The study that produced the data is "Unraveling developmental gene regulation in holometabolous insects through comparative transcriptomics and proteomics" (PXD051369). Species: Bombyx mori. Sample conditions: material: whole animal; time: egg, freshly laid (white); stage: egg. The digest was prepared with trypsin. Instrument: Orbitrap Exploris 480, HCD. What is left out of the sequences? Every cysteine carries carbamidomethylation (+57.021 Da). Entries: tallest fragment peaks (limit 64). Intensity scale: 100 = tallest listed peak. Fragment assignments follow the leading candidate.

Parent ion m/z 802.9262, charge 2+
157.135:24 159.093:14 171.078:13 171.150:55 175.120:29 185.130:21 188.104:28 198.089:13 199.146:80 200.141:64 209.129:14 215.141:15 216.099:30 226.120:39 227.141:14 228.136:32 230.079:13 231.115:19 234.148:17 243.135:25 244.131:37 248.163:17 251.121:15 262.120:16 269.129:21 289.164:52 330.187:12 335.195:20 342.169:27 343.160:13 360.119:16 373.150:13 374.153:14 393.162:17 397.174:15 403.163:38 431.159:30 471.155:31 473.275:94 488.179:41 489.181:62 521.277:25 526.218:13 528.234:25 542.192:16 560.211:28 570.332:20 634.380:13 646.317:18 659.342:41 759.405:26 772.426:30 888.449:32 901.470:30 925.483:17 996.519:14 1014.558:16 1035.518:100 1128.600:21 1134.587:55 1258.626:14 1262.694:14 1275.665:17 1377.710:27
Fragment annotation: 248.163 [y2], 473.275 [y4], 659.342 [y6], 772.426 [y7], 901.470 [y8], 1014.558 [y9], 1128.600 [y10], 1275.665 [y11], 199.146 [b2], 330.187 [b3], 171.150 [a2], 393.162 [int. MFN]
Putative peptide: VVMFNLEIGEPQTK
Estimated confidence: 99%
Calculated monoisotopic mass: 1603.8280 Da | Precursor mass error: +6.1 ppm | Bonds covered: 9 of 13 | From protein: GOLD domain-containing protein (101737070, A0A8R1WLI1) | Species: Bombyx mori | Stretches of unproven order: G9-E10, P11-Q12, T13-K14